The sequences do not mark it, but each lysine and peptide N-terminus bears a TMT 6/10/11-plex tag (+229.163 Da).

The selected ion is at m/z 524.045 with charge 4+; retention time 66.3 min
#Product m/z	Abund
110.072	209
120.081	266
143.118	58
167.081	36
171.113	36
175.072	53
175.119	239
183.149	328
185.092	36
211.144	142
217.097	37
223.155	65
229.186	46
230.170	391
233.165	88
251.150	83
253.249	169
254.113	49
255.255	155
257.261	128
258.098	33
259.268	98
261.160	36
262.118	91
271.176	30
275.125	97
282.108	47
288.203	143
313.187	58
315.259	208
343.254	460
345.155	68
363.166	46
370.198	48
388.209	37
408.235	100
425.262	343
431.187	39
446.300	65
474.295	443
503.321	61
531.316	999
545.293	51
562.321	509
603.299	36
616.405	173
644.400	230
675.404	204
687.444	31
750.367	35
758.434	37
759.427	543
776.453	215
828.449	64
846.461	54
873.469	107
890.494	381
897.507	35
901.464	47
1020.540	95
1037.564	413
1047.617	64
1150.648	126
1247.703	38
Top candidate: LMGLDSPLFNTLHHIR (prob. 99%)
Mods: only the fixed ones; Calculated monoisotopic mass: 2092.1455 Da; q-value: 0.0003; Protein's organism: Pisum sativum; Observed mass: 2092.151 Da
Fragment ions: 110.072 imm. H; 120.081 imm. F; 143.118 internal GL-28; 167.081 internal SP-18; 171.113 internal GL; 175.119 y1; 183.149 internal PL-28; 185.092 internal SP; 211.144 internal PL; 223.155 internal LH-28; 230.170 whole tag; 233.165 internal LF-28; 251.150 internal LH; 261.160 internal LF; 262.118 internal FN; 271.176 y2-17; 275.125 internal HH; 288.203 y2; 315.259 a1; 343.254 b1; 345.155 internal FNT-18; 363.166 internal FNT; 388.209 internal LHH; 408.235 y3-17; 425.262 y3; 446.300 a2; 474.295 b2; 503.321 a3; 531.316 b3; 545.293 y4-17; 562.321 y4; 616.405 a4; 644.400 b4; 675.404 y5; 759.427 b5; 776.453 y6; 828.449 b6-18; 846.461 b6; 873.469 y7-17; 890.494 y7; 1020.540 y8-17; 1037.564 y8; 1150.648 y9; 1247.703 y10

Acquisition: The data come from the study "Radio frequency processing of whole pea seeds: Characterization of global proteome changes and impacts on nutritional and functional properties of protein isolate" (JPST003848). Sample origin: Lathyrus oleraceus subsp. oleraceus. Conditions of this sample: material: seed protein isolate. The peptides come from proteins digested with trypsin. Recorded on Q Exactive.